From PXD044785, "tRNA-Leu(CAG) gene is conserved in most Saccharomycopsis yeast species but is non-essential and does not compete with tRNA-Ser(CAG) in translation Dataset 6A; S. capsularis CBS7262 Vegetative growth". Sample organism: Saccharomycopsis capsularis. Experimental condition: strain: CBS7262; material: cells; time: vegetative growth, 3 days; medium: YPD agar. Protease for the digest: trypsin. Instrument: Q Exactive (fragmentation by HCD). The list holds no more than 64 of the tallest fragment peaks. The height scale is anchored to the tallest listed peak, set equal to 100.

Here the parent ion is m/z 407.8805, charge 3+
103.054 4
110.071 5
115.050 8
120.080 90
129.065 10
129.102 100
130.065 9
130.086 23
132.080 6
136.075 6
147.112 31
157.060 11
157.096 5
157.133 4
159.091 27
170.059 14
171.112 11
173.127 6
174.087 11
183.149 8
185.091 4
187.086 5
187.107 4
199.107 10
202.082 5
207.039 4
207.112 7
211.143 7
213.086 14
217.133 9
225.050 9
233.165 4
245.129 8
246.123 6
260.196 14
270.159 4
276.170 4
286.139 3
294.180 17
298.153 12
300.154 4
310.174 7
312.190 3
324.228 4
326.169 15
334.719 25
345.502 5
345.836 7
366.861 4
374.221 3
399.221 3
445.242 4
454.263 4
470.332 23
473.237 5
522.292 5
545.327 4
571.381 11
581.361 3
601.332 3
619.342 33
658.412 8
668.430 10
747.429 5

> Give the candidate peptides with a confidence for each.
NSSWKPDLFK
Posterior probability: 0.99
Other possibilities: none close

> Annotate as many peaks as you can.
  120.080 immonium F
  129.102 y1-H2O
  130.086 y1-NH3
  147.112 y1
  159.091 immonium W
  174.087 a2
  202.082 b2
  276.170 y2-H2O
  294.180 y2
  310.174 y5 2+
  326.169 internal PDL
  374.221 y6 2+
  454.263 internal KPDL
  473.237 internal PDLF
  522.292 y4
  601.332 y5-H2O
  619.342 y5

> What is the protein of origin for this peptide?
2,4-dienoyl-CoA reductase [(3E)-enoyl-CoA-producing] (DASC09_056860, A0AAV5QV94, Saccharomycopsis crataegensis), residues 10 to 19.

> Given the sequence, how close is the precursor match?
Theoretical m/z 407.8803; mass error +0.6 ppm.

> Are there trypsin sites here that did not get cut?
Missed sites: 0.

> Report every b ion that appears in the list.
b2.